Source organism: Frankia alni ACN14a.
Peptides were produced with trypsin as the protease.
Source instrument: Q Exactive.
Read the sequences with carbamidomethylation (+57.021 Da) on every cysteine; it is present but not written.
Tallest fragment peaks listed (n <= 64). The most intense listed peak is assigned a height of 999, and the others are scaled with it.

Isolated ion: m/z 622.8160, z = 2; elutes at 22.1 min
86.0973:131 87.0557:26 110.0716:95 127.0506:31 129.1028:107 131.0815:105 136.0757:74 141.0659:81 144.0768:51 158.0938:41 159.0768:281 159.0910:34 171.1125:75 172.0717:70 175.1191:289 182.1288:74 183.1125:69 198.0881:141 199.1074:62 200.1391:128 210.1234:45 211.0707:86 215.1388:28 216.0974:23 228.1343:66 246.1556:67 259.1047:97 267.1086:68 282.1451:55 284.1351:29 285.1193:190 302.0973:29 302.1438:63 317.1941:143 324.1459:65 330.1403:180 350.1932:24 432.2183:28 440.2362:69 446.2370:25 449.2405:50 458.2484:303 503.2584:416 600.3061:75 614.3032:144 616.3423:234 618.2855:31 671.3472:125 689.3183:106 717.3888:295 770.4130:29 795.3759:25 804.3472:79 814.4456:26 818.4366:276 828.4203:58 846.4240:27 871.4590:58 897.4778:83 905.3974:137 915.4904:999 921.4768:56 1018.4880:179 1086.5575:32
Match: ASGNPTTLGEAAR
Assignment confidence: confident, 99%
Monoisotopic mass: 1243.6157 Da
Error: +1.4 ppm
Explained intensity: 67%
Bonds covered: 11 of 12
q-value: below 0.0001
Protein match: Transcriptional regulator (FRAAL2703, Q0RMA3)
Position in protein: 245-257
Taxon: Frankia alni
Measured neutral mass: 1243.617 Da
Order taken from the database: A1-S2
Annotation: y1 = 175.1191, y2 = 246.1556, y3 = 317.1941, y4 = 446.2370, y5 = 503.2584, y6 = 616.3423, y7 = 717.3888, y8 = 818.4366, y9 = 915.4904, y9 2+ = 458.2484, y11 = 1086.5575, b2 = 159.0768, b3 = 216.0974, b4 = 330.1403, y1-NH3 = 158.0938, y7-H2O 2+ = 350.1932, y9-H2O = 897.4778, y9-H2O 2+ = 449.2405, b2-H2O = 141.0659, b3-H2O = 198.0881, a2 = 131.0815, a4 = 302.1438, precursor-NH3 2+ = 614.3032, GN-CO internal = 144.0768, LG internal = 171.1125, GN internal = 172.0717, PT internal = 199.1074, TL internal = 215.1388, SGN internal = 259.1047, immonium L/I = 86.0973, immonium N = 87.0557